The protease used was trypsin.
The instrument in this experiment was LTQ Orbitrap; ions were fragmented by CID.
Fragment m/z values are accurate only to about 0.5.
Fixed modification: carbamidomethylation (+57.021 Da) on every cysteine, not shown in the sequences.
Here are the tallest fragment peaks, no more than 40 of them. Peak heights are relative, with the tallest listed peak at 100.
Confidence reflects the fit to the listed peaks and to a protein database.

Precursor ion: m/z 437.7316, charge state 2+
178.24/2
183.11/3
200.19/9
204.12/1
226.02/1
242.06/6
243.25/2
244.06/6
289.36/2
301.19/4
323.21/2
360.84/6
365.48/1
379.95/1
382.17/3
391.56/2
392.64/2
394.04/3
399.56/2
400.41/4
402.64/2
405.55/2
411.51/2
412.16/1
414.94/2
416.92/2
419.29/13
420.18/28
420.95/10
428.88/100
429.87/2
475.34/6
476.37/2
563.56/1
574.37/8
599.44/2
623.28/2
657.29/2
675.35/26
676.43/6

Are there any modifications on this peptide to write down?
Negative.

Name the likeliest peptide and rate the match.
{"AQTVWNR": "98%"}

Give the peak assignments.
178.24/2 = n/a
183.11/3 = b2-NH3
200.19/9 = b2
204.12/1 = n/a
226.02/1 = n/a
242.06/6 = n/a
243.25/2 = n/a
244.06/6 = n/a
289.36/2 = n/a
301.19/4 = b3
323.21/2 = n/a
360.84/6 = n/a
365.48/1 = n/a
379.95/1 = n/a
382.17/3 = b4-H2O
391.56/2 = n/a
392.64/2 = n/a
394.04/3 = n/a
399.56/2 = n/a
400.41/4 = b4
402.64/2 = n/a
405.55/2 = n/a
411.51/2 = n/a
412.16/1 = n/a
414.94/2 = n/a
416.92/2 = n/a
419.29/13 = n/a
420.18/28 = n/a
420.95/10 = n/a
428.88/100 = precursor-H2O²⁺
429.87/2 = n/a
475.34/6 = y3
476.37/2 = y3 isotope
563.56/1 = n/a
574.37/8 = y4
599.44/2 = n/a
623.28/2 = n/a
657.29/2 = n/a
675.35/26 = y5
676.43/6 = y5 isotope

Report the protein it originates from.
Aminopeptidase (Tb03.48K5.390, Q582Q6), residues 714 to 720.

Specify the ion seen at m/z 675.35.
At m/z 675.35 the ion is y5, which denotes the last 5 residues (TVWNR), charge 1+.